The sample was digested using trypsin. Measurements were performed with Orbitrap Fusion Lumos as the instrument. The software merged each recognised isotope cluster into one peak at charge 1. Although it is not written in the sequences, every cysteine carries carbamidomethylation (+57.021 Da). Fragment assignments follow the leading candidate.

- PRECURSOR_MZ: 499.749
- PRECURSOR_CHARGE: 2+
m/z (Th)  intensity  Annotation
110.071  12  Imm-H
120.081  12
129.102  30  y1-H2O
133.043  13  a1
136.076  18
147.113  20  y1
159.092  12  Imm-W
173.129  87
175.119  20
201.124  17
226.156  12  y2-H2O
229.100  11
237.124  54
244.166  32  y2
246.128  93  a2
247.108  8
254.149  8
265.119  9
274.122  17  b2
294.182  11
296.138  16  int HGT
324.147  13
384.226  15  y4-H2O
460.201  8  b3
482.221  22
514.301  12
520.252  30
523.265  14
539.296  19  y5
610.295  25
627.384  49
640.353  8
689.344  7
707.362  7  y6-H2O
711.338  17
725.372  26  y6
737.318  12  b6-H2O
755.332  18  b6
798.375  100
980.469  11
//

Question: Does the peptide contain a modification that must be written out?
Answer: No.

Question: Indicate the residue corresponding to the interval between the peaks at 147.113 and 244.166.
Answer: That is a gap of 97.053, so it matches proline (P) (residue mass 97.053).

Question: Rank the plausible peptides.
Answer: CLWHGTPK
Match confidence: secure, 98%

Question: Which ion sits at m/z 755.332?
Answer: Ion b6 is the peak at m/z 755.332: the first 6 residues (CLWHGT), charge 1+.

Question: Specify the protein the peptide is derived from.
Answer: Pumilio homolog 3 (Pum3, Q8BKS9), residues 370 to 377; it is shared, with other genes numbering 1.